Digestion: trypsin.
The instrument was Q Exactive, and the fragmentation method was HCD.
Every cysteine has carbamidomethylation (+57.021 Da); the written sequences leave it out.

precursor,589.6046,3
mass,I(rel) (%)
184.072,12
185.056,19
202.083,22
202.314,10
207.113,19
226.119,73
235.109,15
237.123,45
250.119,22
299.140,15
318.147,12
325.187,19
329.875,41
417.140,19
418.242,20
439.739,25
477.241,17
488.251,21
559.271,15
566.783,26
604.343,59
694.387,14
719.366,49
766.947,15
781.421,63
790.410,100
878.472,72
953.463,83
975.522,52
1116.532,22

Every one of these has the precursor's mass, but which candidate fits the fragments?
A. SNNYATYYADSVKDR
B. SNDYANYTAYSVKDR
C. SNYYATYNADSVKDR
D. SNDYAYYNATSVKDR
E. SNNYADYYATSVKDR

Pick A, SNNYATYYADSVKDR. b and y ion matches: 8 for A, 3 for B, 5 for C, 3 for D and 3 for E.

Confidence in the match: 0.99
Peak identities:
- 184.072: b2-H2O
- 185.056: b2-NH3
- 202.083: b2
- 207.113: int YA-CO
- 235.109: int YA
- 418.242: y3
- 477.241: y8++
- 604.343: y5
- 719.366: y6
- 790.410: y7
- 953.463: y8
- 1116.532: y9